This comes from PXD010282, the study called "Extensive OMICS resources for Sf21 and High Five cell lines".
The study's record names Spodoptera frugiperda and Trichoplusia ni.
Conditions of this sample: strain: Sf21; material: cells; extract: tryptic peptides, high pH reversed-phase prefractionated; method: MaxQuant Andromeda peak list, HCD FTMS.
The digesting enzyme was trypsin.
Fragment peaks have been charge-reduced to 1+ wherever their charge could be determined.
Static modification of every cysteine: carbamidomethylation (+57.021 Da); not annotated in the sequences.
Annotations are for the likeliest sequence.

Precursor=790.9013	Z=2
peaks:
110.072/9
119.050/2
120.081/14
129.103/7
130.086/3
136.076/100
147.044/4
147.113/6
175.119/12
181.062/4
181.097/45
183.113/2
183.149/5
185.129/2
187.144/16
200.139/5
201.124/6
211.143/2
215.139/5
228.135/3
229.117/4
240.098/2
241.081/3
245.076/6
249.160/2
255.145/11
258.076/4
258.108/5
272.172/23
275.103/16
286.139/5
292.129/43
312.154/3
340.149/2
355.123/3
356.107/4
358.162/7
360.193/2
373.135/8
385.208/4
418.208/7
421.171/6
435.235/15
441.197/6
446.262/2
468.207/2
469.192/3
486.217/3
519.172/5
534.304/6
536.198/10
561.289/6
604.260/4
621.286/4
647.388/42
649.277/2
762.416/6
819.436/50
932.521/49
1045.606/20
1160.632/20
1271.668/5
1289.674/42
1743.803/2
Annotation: 136.076: Y immonium | 175.119: y1 | 201.124: int(DI-CO) | 229.117: int(DI) | 240.098: int(QE-H2O) | 245.076: int(ED) | 255.145: y2-NH3 | 258.108: int(QE) | 272.172: y2 | 275.103: b2-NH3 | 286.139: int(IGD) | 292.129: b2 | 340.149: int(EDI-H2O) | 355.123: int(QED-H2O) | 358.162: int(EDI) | 360.193: int(VYP) | 373.135: int(QED) | 385.208: int(GDLV) | 418.208: y3-NH3 | 421.171: b3 | 435.235: y3 | 486.217: int(QEDI) | 519.172: b4-NH3 | 534.304: y4 | 536.198: b4 | 621.286: a5 | 647.388: y5 | 649.277: b5 | 762.416: y6 | 819.436: y7 | 932.521: y8 | 1045.606: y9 | 1160.632: y10 | 1271.668: y11-H2O | 1289.674: y11
Top hit: YQEDIIGDLVYPR
P(correct): 99%
Alternatives: -
Mods: none; Intensity explained: 76%; Cleavages seen: 11 of 12; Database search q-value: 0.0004; Neutral mass: 1579.788 Da; Order not fixed by the main ion series: Y1-Q2